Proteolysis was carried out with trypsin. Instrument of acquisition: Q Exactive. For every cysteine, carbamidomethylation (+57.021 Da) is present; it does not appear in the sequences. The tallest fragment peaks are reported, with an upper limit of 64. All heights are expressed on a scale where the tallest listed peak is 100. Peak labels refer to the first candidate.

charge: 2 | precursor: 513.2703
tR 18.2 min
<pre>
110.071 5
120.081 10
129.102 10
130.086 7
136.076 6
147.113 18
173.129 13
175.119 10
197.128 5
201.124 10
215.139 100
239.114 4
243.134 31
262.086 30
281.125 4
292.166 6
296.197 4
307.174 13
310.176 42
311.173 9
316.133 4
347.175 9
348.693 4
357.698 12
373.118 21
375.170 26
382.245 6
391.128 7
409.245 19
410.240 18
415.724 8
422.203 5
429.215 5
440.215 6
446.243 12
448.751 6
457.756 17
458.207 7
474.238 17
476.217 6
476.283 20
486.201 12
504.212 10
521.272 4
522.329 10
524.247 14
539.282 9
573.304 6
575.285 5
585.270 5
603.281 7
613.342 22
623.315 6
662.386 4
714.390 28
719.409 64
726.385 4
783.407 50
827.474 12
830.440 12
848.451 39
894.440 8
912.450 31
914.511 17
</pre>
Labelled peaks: y1 = 147.113 | y2 = 310.176 | y3 = 409.245 | y4 = 522.329 | y6 = 726.385 | y7 = 783.407 | y8 = 912.450 | b2 = 243.134 | b5 = 504.212 | y1-H2O = 129.102 | y1-NH3 = 130.086 | y2-H2O = 292.166 | y6-CH4SO = 662.386 | y7-CH4SO = 719.409 | y8-CH4SO = 848.451 | y8-H2O = 894.440 | b5-CH4SO = 440.215 | b5-H2O = 486.201 | a2 = 215.139 | a5 = 476.217 | GGM(+15.99) internal = 262.086 | GGM(+15.99)L internal = 375.170 | EGGM(+15.99) internal = 391.128 | imm Y = 136.076
Assignment: IEGGM(+15.99)LVYK
Probability correct: 99%
Other candidates: none
Modifications: oxidation on M5; Calculated mass: 1024.5263 Da; Share of listed intensity explained: 58%; Cleavages seen: 7 of 8; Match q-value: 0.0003; Observed mass: 1024.526 Da; Order not fixed by the main ion series: G4-M5